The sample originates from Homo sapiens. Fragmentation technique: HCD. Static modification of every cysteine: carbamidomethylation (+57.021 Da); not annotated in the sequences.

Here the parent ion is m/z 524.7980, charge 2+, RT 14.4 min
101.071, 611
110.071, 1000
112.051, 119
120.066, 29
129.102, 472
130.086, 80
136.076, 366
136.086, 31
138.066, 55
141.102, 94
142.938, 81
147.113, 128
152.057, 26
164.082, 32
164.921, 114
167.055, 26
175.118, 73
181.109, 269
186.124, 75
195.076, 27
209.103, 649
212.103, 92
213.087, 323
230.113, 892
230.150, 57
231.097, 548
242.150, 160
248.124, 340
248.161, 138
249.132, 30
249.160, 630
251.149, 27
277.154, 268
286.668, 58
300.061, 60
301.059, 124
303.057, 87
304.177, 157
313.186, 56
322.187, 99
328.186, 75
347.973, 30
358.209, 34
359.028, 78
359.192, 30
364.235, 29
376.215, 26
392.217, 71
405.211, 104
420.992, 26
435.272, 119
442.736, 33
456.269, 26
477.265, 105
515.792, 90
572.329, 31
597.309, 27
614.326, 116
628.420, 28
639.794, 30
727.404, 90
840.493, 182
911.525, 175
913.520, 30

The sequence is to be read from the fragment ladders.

The precursor, m/z 524.7980 with charge state 2+, has neutral mass 1047.581 Da.

y series, read from the C-terminus, beginning at water plus a proton (19.018):
y1 147.113: +128.095 = K
y2 248.161: +101.048 = T
y3 376.215: +128.054 = Q
y4 477.265: +101.050 = T
y5 614.326: +137.061 = H
y6 727.404: +113.078 = L/I
y7 840.493: +113.089 = L/I
y8 911.525: +71.032 = A
Taking the last y ion from MH+ leaves 137.06 = H

Beginning at a proton (1.007), read the b ions from the N-terminus:
b2 209.103: +208.096 = a gap, perhaps A + H
b3 322.187: +113.084 = L/I
b4 435.272: +113.085 = L/I
b5 572.329: +137.057 = H

Matched to HALLHTQTK, 1047.583 Da calc. The masses do not tell L from I, so that choice is not read from the ladders.

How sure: very high
Explained peaks: immonium H (110.071), b2 (209.103), immonium Q (101.071), y1-H2O (129.102), a2 (181.109), y7 (840.493), y8 (911.525), b3-H2O (304.177), y2 (248.161), y1 (147.113), b4 (435.272), y5 (614.326), y4 (477.265), b3 (322.187), precursor-H2O^2+ (515.792), y6 (727.404), y1-NH3 (130.086), b6-H2O^2+ (328.186), b7-H2O^2+ (392.217), b5^2+ (286.668), y2-H2O (230.150), y3-H2O (358.209), b8-H2O^2+ (442.736), b5 (572.329), y3-NH3 (359.192), internal LLH (364.235), y8^2+ (456.269), y3 (376.215)